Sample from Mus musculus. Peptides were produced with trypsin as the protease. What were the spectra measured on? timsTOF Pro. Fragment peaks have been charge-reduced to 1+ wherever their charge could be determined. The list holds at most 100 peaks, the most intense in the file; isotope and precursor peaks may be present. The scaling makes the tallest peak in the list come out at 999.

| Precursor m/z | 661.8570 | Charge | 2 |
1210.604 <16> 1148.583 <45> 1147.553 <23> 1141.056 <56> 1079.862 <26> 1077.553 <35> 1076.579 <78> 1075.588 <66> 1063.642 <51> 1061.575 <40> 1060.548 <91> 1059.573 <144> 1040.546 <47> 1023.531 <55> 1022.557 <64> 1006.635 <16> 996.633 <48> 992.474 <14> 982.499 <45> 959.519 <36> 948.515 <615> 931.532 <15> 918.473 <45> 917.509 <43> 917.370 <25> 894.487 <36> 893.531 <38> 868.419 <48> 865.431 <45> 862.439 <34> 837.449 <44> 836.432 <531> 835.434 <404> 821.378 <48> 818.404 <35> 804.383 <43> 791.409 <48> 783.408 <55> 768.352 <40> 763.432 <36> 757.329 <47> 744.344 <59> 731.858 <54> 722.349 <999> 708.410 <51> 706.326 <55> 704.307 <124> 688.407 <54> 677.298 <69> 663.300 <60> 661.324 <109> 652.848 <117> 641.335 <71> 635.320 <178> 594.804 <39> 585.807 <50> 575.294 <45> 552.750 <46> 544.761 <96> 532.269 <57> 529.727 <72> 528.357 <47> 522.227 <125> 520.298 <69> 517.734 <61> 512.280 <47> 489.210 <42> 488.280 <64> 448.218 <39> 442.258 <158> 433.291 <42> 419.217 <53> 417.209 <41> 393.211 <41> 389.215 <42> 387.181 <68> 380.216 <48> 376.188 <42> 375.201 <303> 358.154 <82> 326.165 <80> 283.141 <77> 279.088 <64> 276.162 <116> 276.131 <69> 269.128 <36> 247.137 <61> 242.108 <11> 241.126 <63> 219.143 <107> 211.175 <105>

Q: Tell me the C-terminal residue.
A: That is arginine (R).

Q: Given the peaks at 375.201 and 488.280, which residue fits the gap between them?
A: For a gap of 113.079, the match is leucine or isoleucine (L/I), with residue mass 113.084.

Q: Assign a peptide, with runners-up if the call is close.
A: VFQLISLMDTR
Reliability: very high
Lower-ranked matches: nothing close

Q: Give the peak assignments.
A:
int. FQ	276.131
y2	276.162
b3	375.201
int. FQL	389.215
b4	488.280
y4	522.227
y5	635.320
p-H2O++	652.848
b6	688.407
y6	722.349
y7-NH3	818.404
y7	835.434
y8	948.515
y9	1076.579
b10	1148.583

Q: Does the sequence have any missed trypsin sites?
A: None were missed.

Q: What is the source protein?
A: Ran-binding protein 17 (Ranbp17, Q99NF8), residues 526 to 536.